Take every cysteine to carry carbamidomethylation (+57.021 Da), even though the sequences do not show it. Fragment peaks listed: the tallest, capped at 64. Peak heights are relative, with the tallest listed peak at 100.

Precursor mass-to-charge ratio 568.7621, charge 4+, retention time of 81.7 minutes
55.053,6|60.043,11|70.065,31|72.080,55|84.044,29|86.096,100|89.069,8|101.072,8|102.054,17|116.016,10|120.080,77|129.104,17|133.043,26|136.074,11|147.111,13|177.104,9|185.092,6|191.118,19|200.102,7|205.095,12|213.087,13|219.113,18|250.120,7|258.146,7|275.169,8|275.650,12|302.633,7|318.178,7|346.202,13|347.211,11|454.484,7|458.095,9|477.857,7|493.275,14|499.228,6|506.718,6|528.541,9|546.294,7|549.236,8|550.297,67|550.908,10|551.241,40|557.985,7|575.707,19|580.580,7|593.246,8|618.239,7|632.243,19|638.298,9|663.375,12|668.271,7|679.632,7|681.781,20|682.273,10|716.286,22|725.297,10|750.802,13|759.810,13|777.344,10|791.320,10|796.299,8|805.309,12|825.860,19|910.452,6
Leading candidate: FAQSTSPDYDLVSCIGFAQK plus a potassium ion in place of a proton (+37.956 Da), site not determined, fairly confident
Source protein: ABC transporter (HFX_1477, I3R4M5)
Protein's organism: Haloferax mediterranei
Observed mass: 2271.019 Da
Peaks accounted for: 60.043 (imm. S), 70.065 (imm. P), 72.080 (imm. V), 84.044 (imm. Q-NH3), 86.096 (imm. L/I), 101.072 (imm. Q), 120.080 (imm. F), 133.043 (imm. C(cam)), 136.074 (imm. Y), 147.111 (y1), 185.092 (int. SP), 191.118 (a2), 200.102 (int. AQ), 205.095 (int. GF), 213.087 (int. PD), 219.113 (b2), 258.146 (y2-NH3), 275.169 (y2), 275.650 (y5++), 318.178 (int. IGF), 346.202 (y3), 493.275 (y4), 550.297 (y5), 638.298 (y11++), 663.375 (y6), 777.344 (y13++), 825.860 (y14++), 910.452 (y8)

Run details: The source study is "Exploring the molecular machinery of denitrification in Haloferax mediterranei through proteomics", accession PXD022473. The analysed material came from Haloferax mediterranei ATCC 33500. Experimental condition: strain: R-4 (ATCC 33500); material: membrane fraction (detergent micelles); genotype: wild type; treatment: anaerobic with 50 mM nitrate (denitrifying); time: 6 days anaerobic incubation; medium: 20% salt water with 0.5% yeast extract; extract: Triton X-100 solubilised membrane proteins; method: reversed-phase peptide LC, positive ESI QTOF, Auto MS/MS. Cleavage enzyme: trypsin. Fragmented using CID.